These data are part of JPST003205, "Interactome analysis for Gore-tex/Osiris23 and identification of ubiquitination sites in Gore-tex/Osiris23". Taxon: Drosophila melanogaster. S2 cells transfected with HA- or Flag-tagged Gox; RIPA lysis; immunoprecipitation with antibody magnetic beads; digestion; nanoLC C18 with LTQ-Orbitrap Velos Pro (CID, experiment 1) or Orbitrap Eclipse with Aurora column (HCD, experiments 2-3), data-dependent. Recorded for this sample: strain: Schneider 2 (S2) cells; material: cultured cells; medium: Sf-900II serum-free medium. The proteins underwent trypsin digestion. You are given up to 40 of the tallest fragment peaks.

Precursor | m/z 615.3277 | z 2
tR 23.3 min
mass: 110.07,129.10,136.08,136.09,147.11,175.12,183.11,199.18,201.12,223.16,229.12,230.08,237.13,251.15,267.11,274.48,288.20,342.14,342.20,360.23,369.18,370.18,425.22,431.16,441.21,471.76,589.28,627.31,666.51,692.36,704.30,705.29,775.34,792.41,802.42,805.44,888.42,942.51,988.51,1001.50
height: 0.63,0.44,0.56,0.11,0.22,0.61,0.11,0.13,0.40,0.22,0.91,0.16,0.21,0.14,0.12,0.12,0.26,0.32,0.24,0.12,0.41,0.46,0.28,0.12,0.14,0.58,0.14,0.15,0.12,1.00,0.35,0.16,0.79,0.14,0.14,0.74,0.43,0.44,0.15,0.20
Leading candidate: STVHITTISDR (confidence 0.90)
Modifications: none
Intensity explained: 33%
Bond coverage: 4 of 10
Measured neutral mass: 1228.641 Da
Stretches of unproven order: S1-V3, T6-D10
Marked peaks:
- 175.12: y1
- 692.36: y6
- 805.44: y7
- 942.51: y8
- 471.76: y8++
- 425.22: b4
- 110.07: Imm-H